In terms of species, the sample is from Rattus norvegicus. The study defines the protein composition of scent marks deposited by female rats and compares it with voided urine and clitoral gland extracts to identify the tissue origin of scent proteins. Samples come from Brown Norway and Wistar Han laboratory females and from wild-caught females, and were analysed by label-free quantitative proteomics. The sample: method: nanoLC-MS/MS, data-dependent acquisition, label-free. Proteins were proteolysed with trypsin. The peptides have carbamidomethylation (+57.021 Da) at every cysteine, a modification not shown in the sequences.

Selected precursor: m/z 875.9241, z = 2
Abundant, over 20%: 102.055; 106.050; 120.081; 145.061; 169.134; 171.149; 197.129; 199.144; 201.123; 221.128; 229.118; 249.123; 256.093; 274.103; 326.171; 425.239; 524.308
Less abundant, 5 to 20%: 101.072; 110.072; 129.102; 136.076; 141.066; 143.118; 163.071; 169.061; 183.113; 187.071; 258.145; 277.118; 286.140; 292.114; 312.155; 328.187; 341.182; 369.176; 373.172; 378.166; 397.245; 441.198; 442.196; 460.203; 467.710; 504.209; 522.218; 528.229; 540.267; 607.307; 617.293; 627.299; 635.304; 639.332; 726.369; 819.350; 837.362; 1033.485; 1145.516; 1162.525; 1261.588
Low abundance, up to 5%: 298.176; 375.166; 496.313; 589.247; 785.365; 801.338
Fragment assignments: y1 +S (106.050) | y2 +G (163.071) | y3 +E (292.114) | b2 +TF (249.123) | b3 +E (378.166) | b5 +SG (522.218) | b6 +I (635.304) | b8 +SD (837.362) | b10 +PV (1033.485) | b11 +E (1162.525) | b12 +V (1261.588) | y2-H2O (145.061) | y3-H2O (274.103) | y4-H2O (373.172) | b5-H2O (504.209) | b6-H2O (617.293) | b8-H2O (819.350) | a2 (221.128) | a6 (607.307) | internal-SGI (258.145) | internal-VEG (286.140) | internal-DPV (312.155) | internal-PVE (326.171) | internal-VEV (328.187) | internal-PVEV (425.239) | internal-DPVE (441.198) | internal-PVEVV (524.308) | imm(E) (102.055) | imm(F) (120.081)
Peptide matches:
1. TFESGISDPVEVVVEGS [very high, 99%]
Modified residues: none; Molecular formula: C76H119N17O30; Matched intensity: 57%; Measured neutral mass: 1749.834 Da; Order not shown by the fragments: T1-F2, S4-G5, S7-D8, P9-V10